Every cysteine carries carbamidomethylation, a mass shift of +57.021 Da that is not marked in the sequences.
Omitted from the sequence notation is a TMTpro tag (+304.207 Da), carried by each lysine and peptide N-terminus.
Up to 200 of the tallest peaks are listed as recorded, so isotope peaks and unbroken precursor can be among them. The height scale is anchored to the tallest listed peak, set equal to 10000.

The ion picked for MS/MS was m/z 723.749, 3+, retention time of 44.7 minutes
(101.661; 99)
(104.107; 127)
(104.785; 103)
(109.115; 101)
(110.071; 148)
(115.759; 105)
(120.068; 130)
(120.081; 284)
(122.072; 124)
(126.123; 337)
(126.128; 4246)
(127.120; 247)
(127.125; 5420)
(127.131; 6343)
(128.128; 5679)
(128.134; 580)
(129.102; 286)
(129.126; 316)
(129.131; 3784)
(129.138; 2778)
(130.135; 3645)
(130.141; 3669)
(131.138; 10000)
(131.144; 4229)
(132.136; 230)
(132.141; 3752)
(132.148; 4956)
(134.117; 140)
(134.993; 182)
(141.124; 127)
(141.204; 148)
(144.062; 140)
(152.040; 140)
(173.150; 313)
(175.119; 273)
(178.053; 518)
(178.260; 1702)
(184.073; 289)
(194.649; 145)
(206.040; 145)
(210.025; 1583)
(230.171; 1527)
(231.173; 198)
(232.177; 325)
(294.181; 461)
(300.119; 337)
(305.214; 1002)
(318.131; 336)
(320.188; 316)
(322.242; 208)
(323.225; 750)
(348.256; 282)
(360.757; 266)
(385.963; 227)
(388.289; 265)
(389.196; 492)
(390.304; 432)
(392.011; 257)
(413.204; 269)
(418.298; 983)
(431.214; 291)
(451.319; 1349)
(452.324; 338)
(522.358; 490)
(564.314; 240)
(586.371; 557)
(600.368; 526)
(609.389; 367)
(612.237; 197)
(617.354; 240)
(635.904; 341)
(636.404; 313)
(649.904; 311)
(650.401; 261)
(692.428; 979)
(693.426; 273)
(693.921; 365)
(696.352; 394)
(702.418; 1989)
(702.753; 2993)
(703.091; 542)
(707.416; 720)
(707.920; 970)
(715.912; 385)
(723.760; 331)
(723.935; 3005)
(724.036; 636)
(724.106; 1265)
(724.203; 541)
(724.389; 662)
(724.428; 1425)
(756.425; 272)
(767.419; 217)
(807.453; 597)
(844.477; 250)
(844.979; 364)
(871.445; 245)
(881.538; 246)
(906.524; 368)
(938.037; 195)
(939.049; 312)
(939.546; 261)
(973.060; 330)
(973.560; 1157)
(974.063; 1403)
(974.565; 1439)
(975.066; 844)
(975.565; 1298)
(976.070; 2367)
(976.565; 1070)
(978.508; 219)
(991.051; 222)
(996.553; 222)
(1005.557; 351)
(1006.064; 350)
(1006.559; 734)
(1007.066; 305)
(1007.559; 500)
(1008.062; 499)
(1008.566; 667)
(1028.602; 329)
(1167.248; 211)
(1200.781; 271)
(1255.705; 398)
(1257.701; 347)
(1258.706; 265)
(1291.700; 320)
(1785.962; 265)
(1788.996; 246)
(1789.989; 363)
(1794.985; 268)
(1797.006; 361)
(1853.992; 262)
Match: IGEKYVDM[Oxidation]SAK - 0.90
PTMs: oxidation on M8
Molecular formula: C78[13C]21H164N16[15N]6O28S
Theoretical neutral mass: 2168.2333 Da
Explained intensity: 63%
Cleavages seen: 7 of 10
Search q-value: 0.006
Protein: ATP synthase peripheral stalk subunit OSCP, mitochondrial (Atp5po, Q9DB20)
Neutral mass: 2168.225 Da
Identified fragments: 126.12 -> tag reporter, 126.13 -> tag reporter, 127.12 -> tag reporter, 127.13 -> tag reporter, 127.13 -> tag reporter, 128.13 -> tag reporter, 128.13 -> tag reporter, 129.13 -> tag reporter, 129.13 -> tag reporter, 129.14 -> tag reporter, 130.14 -> tag reporter, 130.14 -> tag reporter, 131.14 -> tag reporter, 131.14 -> tag reporter, 132.14 -> tag reporter, 132.14 -> tag reporter, 132.15 -> tag reporter, 305.21 -> cleaved tag, 390.30 -> a1, 418.30 -> b1, 451.32 -> y1, 452.32 -> y1 M+1, 522.36 -> y2, 600.37 -> b5^2+, 609.39 -> y3, 649.90 -> b6^2+, 650.40 -> b6^2+ M+1, 692.43 -> y4-64, 693.43 -> y4-64 M+1, 702.42 -> prec-64^3+, 702.75 -> prec-64^3+ M+1, 703.09 -> prec-64^3+ M+2, 707.42 -> b7^2+, 707.92 -> b7^2+ M+1, 756.43 -> y4, 807.45 -> y5-64, 871.45 -> y5, 906.52 -> y6-64

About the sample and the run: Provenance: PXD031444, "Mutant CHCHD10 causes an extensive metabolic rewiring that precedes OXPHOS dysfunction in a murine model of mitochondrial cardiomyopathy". Source organism: Mus musculus. The sample: material: heart. Peptides were produced with trypsin as the protease. Acquisition details: instrument Orbitrap Fusion Lumos, fragmentation HCD.